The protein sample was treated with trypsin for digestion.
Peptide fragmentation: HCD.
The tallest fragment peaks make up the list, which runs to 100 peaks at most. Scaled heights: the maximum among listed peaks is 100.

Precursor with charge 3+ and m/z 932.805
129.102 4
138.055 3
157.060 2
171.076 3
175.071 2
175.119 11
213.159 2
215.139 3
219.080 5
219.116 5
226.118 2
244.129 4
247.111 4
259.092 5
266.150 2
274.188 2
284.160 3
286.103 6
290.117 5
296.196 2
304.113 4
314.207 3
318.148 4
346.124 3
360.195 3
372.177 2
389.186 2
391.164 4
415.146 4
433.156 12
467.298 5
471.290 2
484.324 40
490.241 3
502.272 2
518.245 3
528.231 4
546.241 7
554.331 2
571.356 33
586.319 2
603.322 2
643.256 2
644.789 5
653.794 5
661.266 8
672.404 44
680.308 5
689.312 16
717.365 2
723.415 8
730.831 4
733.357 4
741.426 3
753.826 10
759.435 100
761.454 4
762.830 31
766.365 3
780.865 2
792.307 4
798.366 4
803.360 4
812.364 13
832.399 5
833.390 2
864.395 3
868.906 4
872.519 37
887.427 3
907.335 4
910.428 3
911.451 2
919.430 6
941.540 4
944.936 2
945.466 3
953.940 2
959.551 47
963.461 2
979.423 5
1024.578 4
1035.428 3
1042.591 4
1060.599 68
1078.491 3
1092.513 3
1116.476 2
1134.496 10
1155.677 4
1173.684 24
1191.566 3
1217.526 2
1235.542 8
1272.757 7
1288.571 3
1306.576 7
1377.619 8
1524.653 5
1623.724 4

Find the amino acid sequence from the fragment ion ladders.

The precursor at m/z 932.805 with charge 3+ has a neutral mass of 2795.393 Da.

y-ion series, C-terminus onward, starting at 19.018 (water plus a proton):
y1 175.119: +156.101 = R
y2 274.188: +99.069 = V
y4 484.324: +210.136 = a gap that may be L/I + P (this step gives no order)
y5 571.356: +87.032 = S
y6 672.404: +101.048 = T
y7 759.435: +87.031 = S
y8 872.519: +113.084 = L/I
y9 959.551: +87.032 = S
y10 1060.599: +101.048 = T
y11 1173.684: +113.085 = L/I
y12 1272.757: +99.073 = V
The whole peptide (MH+) lies 1523.64 above the last y ion, matching residues not identified by this step

b series, N-terminal residue first, counted from a proton (1.007):
b2 175.071: +174.064 = tentatively S + S
b3 304.113: +129.042 = E
b4 433.156: +129.043 = E
b5 546.241: +113.085 = L/I
b6 661.266: +115.025 = D
b7 792.307: +131.041 = M
b8 907.335: +115.028 = D
b9 1035.428: +128.093 = K
b10 1134.496: +99.068 = V
b11 1235.542: +101.046 = T
b12 1306.576: +71.034 = A
b13 1377.619: +71.043 = A
b14 1524.653: +147.034 = M(+15.99)
b15 1623.724: +99.071 = V

That gives {174.064}EELDMDKVTAAM[Oxidation]VLTSLSTS{210.136}VR; these steps do not settle the rest. L stands for leucine or isoleucine, which have the same mass.

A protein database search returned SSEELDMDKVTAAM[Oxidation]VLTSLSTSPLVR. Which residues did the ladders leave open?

174.064 = SS (calculated 174.064)
210.136 = PL (calculated 210.137)
The whole peptide comes to 2795.393 Da, against 2795.393 measured.

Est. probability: 0.99
Explained peaks: 157.060 b2-H2O+, 175.071 b2+, 175.119 y1+, 213.159 int VL, 215.139 int LT, 219.080 int AM[Oxidation], 219.116 int M[Oxidation]V-CO, 244.129 int DK, 247.111 int M[Oxidation]V, 259.092 int EE, 274.188 y2+, 286.103 b3-H2O+, 290.117 int AAM[Oxidation], 296.196 int VLT-H2O, 304.113 b3+, 314.207 int VLT, 318.148 int AM[Oxidation]V, 346.124 int SEE, 360.195 int M[Oxidation]VL, 372.177 int EEL, 389.186 int AAM[Oxidation]V, 391.164 int TAAM[Oxidation], 415.146 b4-H2O+, 433.156 b4+, 467.298 y4-NH3+, 484.324 y4+, 518.245 a5+, 528.231 b5-H2O+, 546.241 b5+, 554.331 y5-NH3+, 571.356 y5+, 643.256 b6-H2O+, 644.789 b12-H2O++, 653.794 b12++, 661.266 b6+, 672.404 y6+, 680.308 b13-H2O++, 689.312 b13++, 741.426 y7-H2O+, 753.826 b14-H2O++, 759.435 y7+, 762.830 b14++, 792.307 b7+, 803.360 b15-H2O++, 812.364 b15++, 868.906 b16++, 872.519 y8+, 907.335 b8+, 910.428 b17-H2O++, 919.430 b17++, 941.540 y9-H2O+, 953.940 b18-H2O++, 959.551 y9+, 1035.428 b9+, 1042.591 y10-H2O+, 1060.599 y10+, 1134.496 b10+, 1155.677 y11-H2O+, 1173.684 y11+, 1217.526 b11-H2O+, 1235.542 b11+, 1272.757 y12+, 1288.571 b12-H2O+, 1306.576 b12+, 1377.619 b13+, 1524.653 b14+, 1623.724 b15+